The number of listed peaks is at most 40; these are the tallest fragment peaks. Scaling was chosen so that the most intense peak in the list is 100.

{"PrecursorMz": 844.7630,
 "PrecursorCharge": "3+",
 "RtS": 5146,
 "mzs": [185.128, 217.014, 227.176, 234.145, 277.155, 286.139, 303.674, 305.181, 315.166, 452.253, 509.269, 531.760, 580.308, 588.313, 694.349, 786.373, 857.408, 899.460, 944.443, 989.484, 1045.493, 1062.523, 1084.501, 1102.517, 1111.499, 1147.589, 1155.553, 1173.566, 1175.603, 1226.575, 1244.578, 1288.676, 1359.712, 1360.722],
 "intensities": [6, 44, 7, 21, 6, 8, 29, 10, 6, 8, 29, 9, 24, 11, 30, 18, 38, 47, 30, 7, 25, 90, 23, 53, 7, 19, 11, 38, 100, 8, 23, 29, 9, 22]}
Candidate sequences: {"SVQEADRIYILAAGTSYNAGFASK": "99%"}
PTMs: none | Formula: C112H174N30O37 | Calculated monoisotopic mass: 2531.2656 Da | Precursor mass error: +0.6 ppm | Explained intensity: 84% | Protein: Glutamine--fructose-6-phosphate aminotransferase [isomerizing] (glmS, Q8DTY0) | Location: 287-310 | Taxon: Streptococcus mutans | Neutral mass: 2531.267 Da
Ions assigned:
1175.603  b10+
1062.523  b9+
1102.517  y11+
899.460  b8+
1173.566  y12+
857.408  y8+
694.349  y7+
944.443  y9+
1288.676  b11+
509.269  y5+
1045.493  y10+
580.308  y6+
1084.501  y11-H2O+
1244.578  y13+
234.145  y2+
786.373  b7+
588.313  b10++
1155.553  y12-H2O+
305.181  y3+
531.760  b9++
1359.712  b12+
452.253  y4+
1226.575  y13-H2O+
227.176  int(IL)
185.128  int(LA)
277.155  int(IY)
315.166  b3+

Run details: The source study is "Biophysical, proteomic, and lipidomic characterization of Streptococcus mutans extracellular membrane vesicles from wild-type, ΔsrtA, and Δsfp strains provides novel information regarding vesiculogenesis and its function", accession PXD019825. Material from Streptococcus mutans serotype C was analysed. Sample conditions: material: cytoplasmic membrane; medium: Terleckyj defined medium; genotype: wild type. Digestion protease: trypsin. Instrument = Q Exactive HF.